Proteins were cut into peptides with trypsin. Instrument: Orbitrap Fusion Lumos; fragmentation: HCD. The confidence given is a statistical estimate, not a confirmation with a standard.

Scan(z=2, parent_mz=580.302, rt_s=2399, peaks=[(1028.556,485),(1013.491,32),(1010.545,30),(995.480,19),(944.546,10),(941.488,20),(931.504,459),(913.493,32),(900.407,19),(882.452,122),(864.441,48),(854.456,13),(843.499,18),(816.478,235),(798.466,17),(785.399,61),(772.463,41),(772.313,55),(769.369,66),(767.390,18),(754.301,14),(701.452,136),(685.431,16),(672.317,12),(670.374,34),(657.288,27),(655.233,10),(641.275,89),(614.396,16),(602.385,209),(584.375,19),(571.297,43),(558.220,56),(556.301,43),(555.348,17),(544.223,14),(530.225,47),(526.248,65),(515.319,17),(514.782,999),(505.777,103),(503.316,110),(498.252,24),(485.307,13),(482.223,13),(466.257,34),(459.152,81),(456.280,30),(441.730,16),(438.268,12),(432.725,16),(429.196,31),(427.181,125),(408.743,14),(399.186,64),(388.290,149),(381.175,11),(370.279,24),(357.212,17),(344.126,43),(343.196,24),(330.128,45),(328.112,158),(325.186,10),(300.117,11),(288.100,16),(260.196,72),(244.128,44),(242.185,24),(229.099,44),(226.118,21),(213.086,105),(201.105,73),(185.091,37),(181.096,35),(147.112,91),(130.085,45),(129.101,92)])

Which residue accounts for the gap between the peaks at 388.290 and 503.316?
A difference of 115.026 is observed; it matches aspartate (D), residue mass 115.027.

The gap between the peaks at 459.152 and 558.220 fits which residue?
For a gap of 99.068, the match is valine (V), with residue mass 99.068.

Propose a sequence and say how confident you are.
MPDDVVDKLK [confident]

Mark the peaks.
y1-H2O 129.101
y1-NH3 130.085
y1 147.112
internal-PD-CO 185.091
a2 201.105
internal-PD 213.086
b2 229.099
y2-H2O 242.185
internal-DK 244.128
y2 260.196
internal-PDD 328.112
internal-DDV 330.128
internal-VDK 343.196
b3 344.126
internal-DKL 357.212
y3-H2O 370.279
y3 388.290
y7^2 408.743
internal-PDDV 427.181
internal-DDVV 429.196
internal-VDKL 456.280
b4 459.152
y8^2 466.257
y4-H2O 485.307
y4 503.316
y9-H2O^2 505.777
y9^2 514.782
internal-PDDVV 526.248
a5 530.225
b5 558.220
precursor-H2O^2 571.297
y5-H2O 584.375
y5 602.385
internal-PDDVVD 641.275
b6 657.288
y6 701.452
b7-H2O 754.301
b7 772.313
y7-H2O 798.466
y7 816.478
b8 900.407
y8-H2O 913.493
y8 931.504
b9-H2O 995.480
y9-H2O 1010.545
b9 1013.491
y9 1028.556

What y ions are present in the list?
y1, y2, y3, y4, y5, y6, y7, y8 and y9.

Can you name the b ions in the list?
b2, b3, b4, b5, b6, b7, b8 and b9.

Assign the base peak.
Peak m/z 514.782 -> y9^2: the last 9 residues (PDDVVDKLK), charge 2+.